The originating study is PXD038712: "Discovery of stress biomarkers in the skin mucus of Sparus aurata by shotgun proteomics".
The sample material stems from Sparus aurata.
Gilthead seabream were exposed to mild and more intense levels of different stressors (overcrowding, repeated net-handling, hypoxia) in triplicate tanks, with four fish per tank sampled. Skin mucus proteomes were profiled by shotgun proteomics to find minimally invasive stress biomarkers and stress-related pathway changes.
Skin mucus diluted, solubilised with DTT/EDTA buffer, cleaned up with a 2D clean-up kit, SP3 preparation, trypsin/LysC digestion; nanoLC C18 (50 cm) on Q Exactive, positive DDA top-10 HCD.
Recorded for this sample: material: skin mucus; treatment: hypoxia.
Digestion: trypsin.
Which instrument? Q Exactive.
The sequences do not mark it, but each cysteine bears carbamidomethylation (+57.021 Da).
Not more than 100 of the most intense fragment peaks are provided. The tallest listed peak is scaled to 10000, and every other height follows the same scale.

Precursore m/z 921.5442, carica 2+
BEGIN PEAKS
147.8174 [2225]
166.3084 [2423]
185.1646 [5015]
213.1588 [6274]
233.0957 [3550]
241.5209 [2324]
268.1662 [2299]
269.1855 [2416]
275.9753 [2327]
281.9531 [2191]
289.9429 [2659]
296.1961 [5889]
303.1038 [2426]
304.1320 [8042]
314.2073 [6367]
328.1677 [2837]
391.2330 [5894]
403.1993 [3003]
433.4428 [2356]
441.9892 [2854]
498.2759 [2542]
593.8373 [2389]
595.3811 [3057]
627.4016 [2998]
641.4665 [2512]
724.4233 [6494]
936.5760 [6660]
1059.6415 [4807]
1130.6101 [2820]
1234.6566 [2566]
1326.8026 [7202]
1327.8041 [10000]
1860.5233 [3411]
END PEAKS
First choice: VLTMAPGLITLEIVPFK
P(correct): 0.90
Elemental formula: C88H148N18O22S
Mass error: +0.1 ppm
Explained intensity: 52%
Bond coverage: 5 of 16
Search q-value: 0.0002
From protein: 3'-phosphoadenosine 5'-phosphosulfate synthase 1 (PAPSS1, A0A671WZ79)
Residues: 545-561
Observed mass: 1841.074 Da
Residues whose order the peaks leave open: V1-L2, M4-A5, P6-L8, I9-V14, P15-K17
Fragment matches: 1327.8041 (y(12) isotope) | 304.1320 (TMA internal) | 1326.8026 (y(12)) | 314.2073 (b(3)) | 213.1588 (b(2)) | 391.2330 (y(3)) | 296.1961 (b(3)-H2O) | 185.1646 (a(2)) | 1059.6415 (y(9)) | 595.3811 (PGLITL internal) | 498.2759 (b(5)-H2O) | 268.1662 (PGL internal)